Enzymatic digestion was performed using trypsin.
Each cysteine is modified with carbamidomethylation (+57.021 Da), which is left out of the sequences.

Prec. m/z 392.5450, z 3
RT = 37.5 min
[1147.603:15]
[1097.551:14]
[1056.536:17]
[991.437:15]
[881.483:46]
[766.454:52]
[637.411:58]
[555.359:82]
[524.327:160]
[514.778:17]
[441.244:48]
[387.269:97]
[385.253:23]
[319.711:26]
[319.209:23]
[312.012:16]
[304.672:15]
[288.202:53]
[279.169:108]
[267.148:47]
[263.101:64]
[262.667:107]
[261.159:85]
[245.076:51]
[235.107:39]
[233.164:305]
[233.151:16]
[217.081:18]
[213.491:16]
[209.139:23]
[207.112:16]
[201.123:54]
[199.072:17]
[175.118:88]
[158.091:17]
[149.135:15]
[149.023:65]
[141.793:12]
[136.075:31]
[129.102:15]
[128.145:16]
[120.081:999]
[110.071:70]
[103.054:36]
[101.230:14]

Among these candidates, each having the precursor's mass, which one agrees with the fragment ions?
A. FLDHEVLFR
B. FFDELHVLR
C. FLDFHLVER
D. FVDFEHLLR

B, peptide FFDELHVLR. Matched b and y ion counts: 3 for A, 11 for B, 3 for C and 3 for D.

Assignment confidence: 99%
Peak assignments: {"imm H": 110.071, "imm F": 120.081, "y1-NH3": 158.091, "y1": 175.118, "int. DE-CO": 217.081, "int. FD-CO": 235.107, "int. DE": 245.076, "y4²⁺": 262.667, "int. FD": 263.101, "a2": 267.148, "y2": 288.202, "y5²⁺": 319.209, "y3": 387.269, "y7²⁺": 441.244, "y8²⁺": 514.778, "y4": 524.327, "y5": 637.411, "y6": 766.454, "y7": 881.483}